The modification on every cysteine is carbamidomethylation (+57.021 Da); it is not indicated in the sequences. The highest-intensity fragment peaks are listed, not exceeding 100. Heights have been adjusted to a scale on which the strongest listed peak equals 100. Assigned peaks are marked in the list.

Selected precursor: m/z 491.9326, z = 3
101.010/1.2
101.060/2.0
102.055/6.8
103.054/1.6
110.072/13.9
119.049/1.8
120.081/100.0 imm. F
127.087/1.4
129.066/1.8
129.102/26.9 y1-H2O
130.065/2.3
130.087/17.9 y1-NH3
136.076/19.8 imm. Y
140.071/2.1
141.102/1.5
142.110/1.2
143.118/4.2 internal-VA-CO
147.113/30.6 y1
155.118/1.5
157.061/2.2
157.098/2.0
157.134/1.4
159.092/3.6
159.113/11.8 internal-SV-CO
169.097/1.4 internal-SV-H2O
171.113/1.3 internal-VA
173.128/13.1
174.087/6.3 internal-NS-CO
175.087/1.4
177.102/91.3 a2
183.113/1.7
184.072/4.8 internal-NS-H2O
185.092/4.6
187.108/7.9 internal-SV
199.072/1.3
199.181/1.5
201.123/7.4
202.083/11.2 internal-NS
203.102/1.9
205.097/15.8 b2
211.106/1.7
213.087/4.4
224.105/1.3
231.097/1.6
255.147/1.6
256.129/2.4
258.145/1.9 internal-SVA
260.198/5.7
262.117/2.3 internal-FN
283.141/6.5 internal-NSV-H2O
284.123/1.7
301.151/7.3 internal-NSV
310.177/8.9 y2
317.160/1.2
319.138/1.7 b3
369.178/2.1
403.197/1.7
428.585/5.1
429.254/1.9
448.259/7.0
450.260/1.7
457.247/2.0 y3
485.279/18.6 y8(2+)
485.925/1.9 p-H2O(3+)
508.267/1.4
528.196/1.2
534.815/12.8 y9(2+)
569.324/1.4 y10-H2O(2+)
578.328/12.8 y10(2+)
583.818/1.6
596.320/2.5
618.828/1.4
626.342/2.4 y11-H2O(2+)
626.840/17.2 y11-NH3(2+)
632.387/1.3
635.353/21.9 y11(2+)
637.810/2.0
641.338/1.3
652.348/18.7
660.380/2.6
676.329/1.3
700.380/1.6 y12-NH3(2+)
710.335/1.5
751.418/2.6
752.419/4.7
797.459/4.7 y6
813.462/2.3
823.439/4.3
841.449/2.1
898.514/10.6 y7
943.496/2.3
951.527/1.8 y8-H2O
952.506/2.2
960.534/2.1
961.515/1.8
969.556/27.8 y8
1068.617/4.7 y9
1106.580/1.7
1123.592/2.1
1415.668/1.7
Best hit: GFNSVATARIFYK [99%]
Mods: none
Formula: C69H104N18O18
Precursor error: -1.1 ppm
Intensity explained: 73%
Source protein: Epoxide hydrolase 1 (EPHX1, P07099)
Protein positions: 198-210
Species: Homo sapiens
Stretches of unproven order: G1-F2, A8-I10

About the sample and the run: organism=Homo sapiens. Sample details: method: Q Exactive, LC-MS/MS. enzyme=trypsin. The data were collected using HCD fragmentation.